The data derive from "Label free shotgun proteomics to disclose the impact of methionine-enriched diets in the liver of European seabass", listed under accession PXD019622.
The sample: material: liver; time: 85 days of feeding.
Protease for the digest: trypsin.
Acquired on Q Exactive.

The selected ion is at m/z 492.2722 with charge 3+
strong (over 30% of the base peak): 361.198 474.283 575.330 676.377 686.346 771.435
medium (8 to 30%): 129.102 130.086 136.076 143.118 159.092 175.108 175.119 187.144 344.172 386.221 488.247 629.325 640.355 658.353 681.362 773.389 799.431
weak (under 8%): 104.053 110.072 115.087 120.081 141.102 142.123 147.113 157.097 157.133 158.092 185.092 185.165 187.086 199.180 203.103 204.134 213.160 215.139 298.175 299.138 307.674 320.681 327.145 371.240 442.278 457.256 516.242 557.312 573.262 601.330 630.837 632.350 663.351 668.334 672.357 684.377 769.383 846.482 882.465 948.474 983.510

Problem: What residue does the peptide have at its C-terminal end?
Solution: Arginine (R).

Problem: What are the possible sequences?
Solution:
- ITREEGITTLWR, probability 0.99

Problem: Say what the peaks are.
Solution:
158.092	y1-NH3
159.092	imm W
175.108	internal-TT-CO
175.119	y1
185.092	internal-TT-H2O
187.144	a2
203.103	internal-TT
215.139	b2
344.172	y2-NH3
361.198	y2
371.240	b3
457.256	y3-NH3
474.283	y3
516.242	internal-TREE
575.330	y4
601.330	a5
629.325	b5
630.837	y10++
658.353	a6
668.334	b6-H2O
672.357	y11-H2O++
676.377	y5
681.362	y11++
686.346	b6
771.435	a7
799.431	b7
846.482	y7
882.465	b8-H2O
983.510	b9-H2O